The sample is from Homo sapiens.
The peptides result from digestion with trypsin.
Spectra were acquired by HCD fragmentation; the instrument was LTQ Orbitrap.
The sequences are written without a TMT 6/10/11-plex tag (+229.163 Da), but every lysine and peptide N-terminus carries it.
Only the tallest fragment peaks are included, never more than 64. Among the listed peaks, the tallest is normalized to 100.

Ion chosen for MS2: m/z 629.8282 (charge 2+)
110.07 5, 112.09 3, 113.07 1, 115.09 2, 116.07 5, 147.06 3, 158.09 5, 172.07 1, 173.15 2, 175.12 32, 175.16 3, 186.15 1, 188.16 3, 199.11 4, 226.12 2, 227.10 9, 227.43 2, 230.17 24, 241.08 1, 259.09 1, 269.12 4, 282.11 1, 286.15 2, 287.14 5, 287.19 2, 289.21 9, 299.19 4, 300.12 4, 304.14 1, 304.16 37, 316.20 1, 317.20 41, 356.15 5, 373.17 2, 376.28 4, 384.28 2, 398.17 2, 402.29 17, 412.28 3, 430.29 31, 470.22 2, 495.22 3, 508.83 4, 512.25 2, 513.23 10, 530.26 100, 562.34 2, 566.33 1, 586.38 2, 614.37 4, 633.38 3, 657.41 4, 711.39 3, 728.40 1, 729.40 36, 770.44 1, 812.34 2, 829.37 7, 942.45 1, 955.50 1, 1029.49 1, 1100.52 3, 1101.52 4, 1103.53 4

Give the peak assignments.
immonium R-NH3 at 112.09; y1-NH3 at 158.09; y1 at 175.12; internal-PE-CO at 199.11; internal-PE at 227.10; tag ion at 230.17; internal-EE-H2O at 241.08; internal-EE at 259.09; internal-PSD-H2O at 282.11; y2-H2O at 286.15; y2-NH3 at 287.14; a1 at 289.21; internal-PSD at 300.12; y2 at 304.16; b1 at 317.20; internal-PEE at 356.15; a2 at 402.29; b2-H2O at 412.28; b2 at 430.29; y4-H2O at 512.25; y4-NH3 at 513.23; y4 at 530.26; a4 at 586.38; b4 at 614.37; b5-H2O at 711.39; b5 at 729.40; y7-NH3 at 812.34; y7 at 829.37; y8 at 942.45; b7 at 955.50

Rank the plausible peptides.
SIPSDPEER, probability 0.99

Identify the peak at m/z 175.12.
m/z 175.12 is y1: the last residue (R), charge 1+.

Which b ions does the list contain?
b1, b2, b4, b5 and b7.

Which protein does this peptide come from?
Chromodomain-helicase-DNA-binding protein 1 (CHD1, O14646), residues 1227 to 1235.